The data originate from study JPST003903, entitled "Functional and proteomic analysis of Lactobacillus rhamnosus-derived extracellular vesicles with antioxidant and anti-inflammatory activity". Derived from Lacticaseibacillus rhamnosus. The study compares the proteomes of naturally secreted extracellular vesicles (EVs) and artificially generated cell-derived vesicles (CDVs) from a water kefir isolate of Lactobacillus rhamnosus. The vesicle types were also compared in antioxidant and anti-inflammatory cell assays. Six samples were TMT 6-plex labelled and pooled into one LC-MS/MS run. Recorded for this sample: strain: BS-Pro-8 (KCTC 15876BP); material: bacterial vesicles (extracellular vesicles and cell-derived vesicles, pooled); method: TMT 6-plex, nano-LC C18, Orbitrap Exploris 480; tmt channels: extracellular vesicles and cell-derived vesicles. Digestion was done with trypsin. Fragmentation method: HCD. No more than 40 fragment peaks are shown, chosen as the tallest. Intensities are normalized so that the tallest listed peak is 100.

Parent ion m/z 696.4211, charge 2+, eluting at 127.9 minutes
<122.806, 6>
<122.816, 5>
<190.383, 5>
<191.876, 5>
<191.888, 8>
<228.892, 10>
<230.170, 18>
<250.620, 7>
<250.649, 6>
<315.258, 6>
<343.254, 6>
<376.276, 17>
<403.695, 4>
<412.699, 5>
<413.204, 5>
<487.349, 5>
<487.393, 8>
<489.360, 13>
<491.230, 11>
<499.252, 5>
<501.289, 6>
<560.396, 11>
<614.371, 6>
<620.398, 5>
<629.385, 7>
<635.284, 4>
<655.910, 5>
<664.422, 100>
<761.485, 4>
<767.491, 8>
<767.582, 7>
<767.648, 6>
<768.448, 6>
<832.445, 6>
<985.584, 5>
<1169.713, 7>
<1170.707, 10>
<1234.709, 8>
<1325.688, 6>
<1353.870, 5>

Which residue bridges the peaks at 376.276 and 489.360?
The peaks are 113.084 apart, matching leucine or isoleucine (L/I) with residue mass 113.084.

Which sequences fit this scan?
(tmt)-INM(ox)LDAIK(tmt) (prob. 98%)

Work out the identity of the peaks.
tag ion	230.170
a1	315.258
b1	343.254
y1	376.276
y2	489.360
y3	560.396
precursor-CH4SO++	664.422
b5-CH4SO	768.448
b5	832.445
y7-CH4SO	985.584

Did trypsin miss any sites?
Missed sites: 0.

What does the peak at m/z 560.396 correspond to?
The peak at m/z 560.396 comes from y3, that is, the last 3 residues (AIK), charge 1+.

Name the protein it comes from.
Lysine--tRNA ligase (lysS, A0A6N2ZLR0), residues 324 to 331.

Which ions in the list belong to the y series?
y1, y2 and y3.